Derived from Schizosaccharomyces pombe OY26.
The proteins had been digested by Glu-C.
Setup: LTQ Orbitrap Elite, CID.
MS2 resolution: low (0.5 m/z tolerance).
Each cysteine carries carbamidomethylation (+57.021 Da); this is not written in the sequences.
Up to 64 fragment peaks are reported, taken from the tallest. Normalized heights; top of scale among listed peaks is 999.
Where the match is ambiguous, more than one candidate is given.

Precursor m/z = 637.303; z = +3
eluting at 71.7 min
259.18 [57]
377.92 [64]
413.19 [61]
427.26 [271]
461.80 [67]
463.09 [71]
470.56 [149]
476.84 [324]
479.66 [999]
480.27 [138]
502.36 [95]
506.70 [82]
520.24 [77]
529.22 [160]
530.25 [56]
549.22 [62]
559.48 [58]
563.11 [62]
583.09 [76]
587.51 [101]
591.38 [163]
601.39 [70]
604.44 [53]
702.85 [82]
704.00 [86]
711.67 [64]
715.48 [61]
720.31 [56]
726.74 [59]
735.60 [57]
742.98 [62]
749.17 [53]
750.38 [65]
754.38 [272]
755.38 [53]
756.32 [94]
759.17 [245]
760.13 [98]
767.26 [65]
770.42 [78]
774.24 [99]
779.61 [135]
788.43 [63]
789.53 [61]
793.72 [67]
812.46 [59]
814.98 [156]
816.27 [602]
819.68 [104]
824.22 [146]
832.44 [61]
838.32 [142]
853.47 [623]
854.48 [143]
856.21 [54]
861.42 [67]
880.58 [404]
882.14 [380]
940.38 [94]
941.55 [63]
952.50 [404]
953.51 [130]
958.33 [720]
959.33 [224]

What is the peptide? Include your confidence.
* RGYTLYVVPSEDAHSSE: confident, 99%

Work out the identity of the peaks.
ion	m/z
b7 2+	427.26
b8 2+	476.84
y9 2+	479.66
y10-H2O 2+	520.24
y10 2+	529.22
b5	591.38
b6	754.38
b6 isotope	755.38
y7-H2O	756.32
y14 2+	767.26
y7	774.24
b15 2+	838.32
b7	853.47
b7 isotope	854.48
y8	861.42
b16 2+	882.14
y9-H2O	940.38
y9-H2O isotope	941.55
b8	952.50
b8 isotope	953.51
y9	958.33
y9 isotope	959.33

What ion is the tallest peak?
m/z 479.66 represents y9 2+, namely the last 9 residues (PSEDAHSSE), charge 2+.

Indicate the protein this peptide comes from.
Uncharacterized peptidase C22G7.01c (SPAC22G7.01c, Q09795), residues 19 to 35.